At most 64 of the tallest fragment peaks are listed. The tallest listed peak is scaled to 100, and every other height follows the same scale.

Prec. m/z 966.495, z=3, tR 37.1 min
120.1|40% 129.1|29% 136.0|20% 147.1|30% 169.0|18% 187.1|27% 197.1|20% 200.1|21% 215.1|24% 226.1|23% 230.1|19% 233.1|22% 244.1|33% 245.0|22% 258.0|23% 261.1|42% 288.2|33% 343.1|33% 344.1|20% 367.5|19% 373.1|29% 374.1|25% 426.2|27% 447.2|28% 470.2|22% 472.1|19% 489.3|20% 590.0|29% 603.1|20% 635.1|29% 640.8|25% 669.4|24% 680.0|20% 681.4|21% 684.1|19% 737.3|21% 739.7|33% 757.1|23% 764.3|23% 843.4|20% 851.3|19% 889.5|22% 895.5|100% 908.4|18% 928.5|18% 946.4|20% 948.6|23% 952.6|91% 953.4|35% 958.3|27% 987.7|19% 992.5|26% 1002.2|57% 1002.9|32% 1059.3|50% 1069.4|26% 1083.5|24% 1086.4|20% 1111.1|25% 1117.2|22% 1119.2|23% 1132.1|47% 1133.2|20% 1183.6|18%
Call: VDQEYFLVNPYGLLYHEITASALNK (confidence 0.99)
Modifications: none; Formula: C135H201N31O40; Calculated mass: 2896.4647 Da; Bond coverage: 13 of 24; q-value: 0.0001; Protein: Protein hu-li tai shao (hts, Q02645); Residues: 149-173; Measured neutral mass: 2896.463 Da; Residues whose order the peaks leave open: V1-D2, F6-L7, N9-G12, L13-Y15, E17-T19, S21-L23
Ion assignments: 895.5 is b7 or y16++, 952.6 is y17++, 1002.2 is y18++, 1132.1 is y20++, 261.1 is y2, 120.1 is immonium F, 244.1 is y2-NH3, 343.1 is b3, 147.1 is y1, 129.1 is y1-H2O, 635.1 is b5, 187.1 is a2, 215.1 is b2, 1083.5 is y10, 764.3 is b6-H2O, 737.3 is y13++, 197.1 is b2-H2O, 603.1 is y6, 136.0 is immonium Y, 946.4 is y9, 472.1 is b4, 908.4 is b15++, 928.5 is y9-H2O, 1183.6 is b20++

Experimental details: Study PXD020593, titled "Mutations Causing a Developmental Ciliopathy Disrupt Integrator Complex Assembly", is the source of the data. The study's record names Drosophila melanogaster and Homo sapiens. The sample was digested using trypsin. MS instrument: Orbitrap Fusion. Fragment m/z values are accurate only to about 0.5.